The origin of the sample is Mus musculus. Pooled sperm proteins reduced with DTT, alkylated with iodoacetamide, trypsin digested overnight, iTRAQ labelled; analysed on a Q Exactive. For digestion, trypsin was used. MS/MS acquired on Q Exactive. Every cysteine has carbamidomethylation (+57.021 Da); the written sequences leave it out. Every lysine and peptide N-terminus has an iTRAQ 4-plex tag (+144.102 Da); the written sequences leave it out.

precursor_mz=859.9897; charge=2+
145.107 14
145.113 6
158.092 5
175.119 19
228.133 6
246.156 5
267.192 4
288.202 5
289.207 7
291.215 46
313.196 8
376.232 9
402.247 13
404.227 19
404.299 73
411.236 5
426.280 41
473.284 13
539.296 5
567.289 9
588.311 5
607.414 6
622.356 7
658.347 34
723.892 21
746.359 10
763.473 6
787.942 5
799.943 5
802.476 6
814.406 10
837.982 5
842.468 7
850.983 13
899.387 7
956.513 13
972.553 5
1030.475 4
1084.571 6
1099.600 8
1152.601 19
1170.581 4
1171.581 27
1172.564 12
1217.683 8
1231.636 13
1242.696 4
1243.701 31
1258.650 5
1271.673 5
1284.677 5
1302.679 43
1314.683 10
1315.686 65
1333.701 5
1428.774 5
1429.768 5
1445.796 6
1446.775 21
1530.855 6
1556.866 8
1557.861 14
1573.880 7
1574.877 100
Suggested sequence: KAFQNTLSDLK with a sodium ion in place of a proton (+21.982 Da) (unlocalised)
P(correct): 0.90
Peak labels: 291.22 y1 | 404.30 y2 | 842.47 y6 | 956.51 y7 | 1084.57 y8 | 1231.64 y9 | 1302.68 y10 | 763.47 b4 | 1315.69 b9 | 658.35 b9^2 | 1428.77 b10 | 1284.68 y10-H2O | 607.41 a3 | 850.98 prec-H2O^2 | 1429.77 b10 M+1